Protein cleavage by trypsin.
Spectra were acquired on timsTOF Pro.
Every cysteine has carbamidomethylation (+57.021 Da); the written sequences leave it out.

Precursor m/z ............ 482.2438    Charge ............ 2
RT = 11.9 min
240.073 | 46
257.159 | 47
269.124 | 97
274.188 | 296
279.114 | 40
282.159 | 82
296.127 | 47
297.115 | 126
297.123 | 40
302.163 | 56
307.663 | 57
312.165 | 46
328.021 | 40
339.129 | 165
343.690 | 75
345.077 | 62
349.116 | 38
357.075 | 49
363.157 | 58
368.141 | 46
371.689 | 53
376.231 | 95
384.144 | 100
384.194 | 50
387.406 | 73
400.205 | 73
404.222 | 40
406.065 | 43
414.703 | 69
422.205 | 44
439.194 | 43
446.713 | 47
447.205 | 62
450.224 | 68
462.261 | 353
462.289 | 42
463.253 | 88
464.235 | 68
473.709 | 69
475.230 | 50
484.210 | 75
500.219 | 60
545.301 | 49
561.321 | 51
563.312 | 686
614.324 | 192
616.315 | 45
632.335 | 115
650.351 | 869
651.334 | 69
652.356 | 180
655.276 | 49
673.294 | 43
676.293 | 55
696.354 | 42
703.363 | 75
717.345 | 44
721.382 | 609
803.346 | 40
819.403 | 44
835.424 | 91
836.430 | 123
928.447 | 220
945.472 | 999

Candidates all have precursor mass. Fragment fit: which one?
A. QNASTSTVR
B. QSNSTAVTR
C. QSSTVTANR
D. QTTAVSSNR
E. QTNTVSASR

A, QNASTSTVR.

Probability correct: 99%
Interpreted peaks: 650.351 is y6, 563.312 is y5, 721.382 is y7, 462.261 is y4, 274.188 is y2, 632.335 is y6-H2O, 384.144 is b4-NH3, 835.424 is y8, 282.159 is y5(2+), 484.210 is b5-H2O, 703.363 is y7-H2O, 545.301 is y5-H2O, 257.159 is y2-NH3, 297.123 is b3-NH3